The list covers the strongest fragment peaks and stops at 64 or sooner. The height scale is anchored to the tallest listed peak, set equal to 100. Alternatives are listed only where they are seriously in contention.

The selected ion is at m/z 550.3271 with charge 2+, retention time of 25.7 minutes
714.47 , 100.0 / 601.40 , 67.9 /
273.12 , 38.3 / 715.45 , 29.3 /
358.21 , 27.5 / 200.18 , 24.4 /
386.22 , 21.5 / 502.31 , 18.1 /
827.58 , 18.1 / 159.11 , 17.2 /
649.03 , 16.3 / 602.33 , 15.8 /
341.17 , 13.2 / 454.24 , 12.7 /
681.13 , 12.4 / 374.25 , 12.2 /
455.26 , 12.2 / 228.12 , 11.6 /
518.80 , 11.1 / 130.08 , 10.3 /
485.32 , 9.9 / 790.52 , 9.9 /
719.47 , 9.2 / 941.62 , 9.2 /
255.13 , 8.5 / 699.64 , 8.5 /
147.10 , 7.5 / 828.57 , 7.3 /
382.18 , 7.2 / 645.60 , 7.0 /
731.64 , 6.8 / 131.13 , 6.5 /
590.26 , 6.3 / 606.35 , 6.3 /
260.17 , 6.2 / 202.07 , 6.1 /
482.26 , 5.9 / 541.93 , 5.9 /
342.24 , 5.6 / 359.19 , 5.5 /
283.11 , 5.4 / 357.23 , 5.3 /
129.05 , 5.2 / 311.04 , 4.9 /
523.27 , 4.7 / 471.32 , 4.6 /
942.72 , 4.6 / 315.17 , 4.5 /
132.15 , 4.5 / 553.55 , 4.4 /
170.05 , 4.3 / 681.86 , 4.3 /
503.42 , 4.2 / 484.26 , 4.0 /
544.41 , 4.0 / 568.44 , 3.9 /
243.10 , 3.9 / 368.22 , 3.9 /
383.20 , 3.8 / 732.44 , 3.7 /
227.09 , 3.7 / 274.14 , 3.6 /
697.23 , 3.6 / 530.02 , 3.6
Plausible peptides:
  ASNIIVQNLK - 99%
PTMs: none
Monoisotopic mass: 1098.6397 Da
Error: -0.1 ppm
Share of listed intensity explained: 63%
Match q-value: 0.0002
Source protein: Probable pectate lyase C (Ccel_2243, B8I4T1)
Species: Ruminiclostridium cellulolyticum
Precursor neutral mass: 1098.640 Da
Assignments:
- 129.05: y1-H2O
- 130.08: y1-NH3
- 147.10: y1
- 159.11: b2
- 243.10: y2-NH3
- 255.13: b3-H2O
- 260.17: y2
- 273.12: b3
- 357.23: y3-NH3
- 358.21: a4
- 368.22: b4-H2O
- 374.25: y3
- 386.22: b4
- 482.26: b5-NH3
- 484.26: y4-H2O
- 485.32: y4-NH3
- 502.31: y4
- 503.42: y4 M+1
- 601.40: y5
- 602.33: y5 M+1
- 714.47: y6
- 715.45: y6 M+1
- 827.58: y7
- 828.57: y7 M+1
- 941.62: y8
- 942.72: y8 M+1

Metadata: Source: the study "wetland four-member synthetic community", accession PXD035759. Conditions of this sample: organism: Ruminiclostridium cellulolyticum + Desulfovibrio vulgaris + Methanospirillum hungatei + Methanosaeta concilii; strain: H10 + Hildenborough + JF-1 + GP6; material: cells (quad-culture cell pellet); medium: modified VM medium with 10 g/L cellulose. Proteins were proteolysed with trypsin. Tandem mass spectra were obtained on LTQ Orbitrap Elite by means of HCD fragmentation. Fragment m/z values are accurate only to about 0.5.